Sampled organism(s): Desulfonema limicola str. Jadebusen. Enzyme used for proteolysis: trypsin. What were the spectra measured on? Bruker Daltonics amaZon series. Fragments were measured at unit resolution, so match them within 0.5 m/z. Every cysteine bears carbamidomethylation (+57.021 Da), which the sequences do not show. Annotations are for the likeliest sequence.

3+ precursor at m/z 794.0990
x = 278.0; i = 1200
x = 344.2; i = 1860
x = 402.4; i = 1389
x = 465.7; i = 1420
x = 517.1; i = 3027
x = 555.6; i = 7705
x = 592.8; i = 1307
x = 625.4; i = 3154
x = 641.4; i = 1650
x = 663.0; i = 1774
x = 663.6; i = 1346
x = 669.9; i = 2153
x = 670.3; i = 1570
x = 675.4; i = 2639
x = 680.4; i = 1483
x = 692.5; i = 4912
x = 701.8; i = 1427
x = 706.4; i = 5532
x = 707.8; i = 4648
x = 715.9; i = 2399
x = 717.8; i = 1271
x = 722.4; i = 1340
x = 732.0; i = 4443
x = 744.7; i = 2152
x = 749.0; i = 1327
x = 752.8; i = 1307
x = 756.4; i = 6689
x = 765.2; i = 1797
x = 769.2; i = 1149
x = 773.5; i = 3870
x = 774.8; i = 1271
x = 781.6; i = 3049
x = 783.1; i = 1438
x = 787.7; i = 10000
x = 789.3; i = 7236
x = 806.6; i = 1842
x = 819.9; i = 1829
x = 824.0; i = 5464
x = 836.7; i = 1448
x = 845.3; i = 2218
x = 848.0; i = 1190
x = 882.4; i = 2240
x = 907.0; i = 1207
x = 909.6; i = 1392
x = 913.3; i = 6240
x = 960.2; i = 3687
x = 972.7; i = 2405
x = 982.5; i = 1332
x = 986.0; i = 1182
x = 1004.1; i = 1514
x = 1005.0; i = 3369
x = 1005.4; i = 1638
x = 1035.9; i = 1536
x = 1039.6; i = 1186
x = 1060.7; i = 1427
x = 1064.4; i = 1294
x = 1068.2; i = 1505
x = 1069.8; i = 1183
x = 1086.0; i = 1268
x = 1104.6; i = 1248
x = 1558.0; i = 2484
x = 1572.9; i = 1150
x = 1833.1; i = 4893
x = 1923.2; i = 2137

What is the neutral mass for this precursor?
2379.275 Da. Working: subtract the proton mass 1.00728 from the m/z, then multiply by 3.

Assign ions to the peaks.
555.6 is y5; 692.5 is y6 +H; 517.1 is y9 2+ +NII; 824.0 is y14 2+; 592.8 is y15 3+ +E; 1833.1 is y16 +G; 1004.1 is y18 2+ +SS; 669.9 is y18 3+; 1060.7 is y19 2+ +I; 707.8 is y19 3+; 756.4 is y20 3+ +F; 732.0 is b13 2+; 845.3 is b15 2+ +II; 913.3 is b16 2+ +H; 1923.2 is b17 +P; 1068.2 is b19 2+ +VL; 787.7 is y7-H2O; 1558.0 is b14-H2O

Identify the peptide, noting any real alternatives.
IFISSGEHNFTDNIIHPVLAR
ID confidence: 99%
Other possibilities: none

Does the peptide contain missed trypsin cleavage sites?
Zero missed sites.

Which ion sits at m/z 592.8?
The identity of the m/z 592.8 peak is y15 3+: the last 15 residues (EHNFTDNIIHPVLAR), charge 3+.

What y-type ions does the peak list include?
y5, y6, y9, y14, y15, y16, y18, y19 and y20.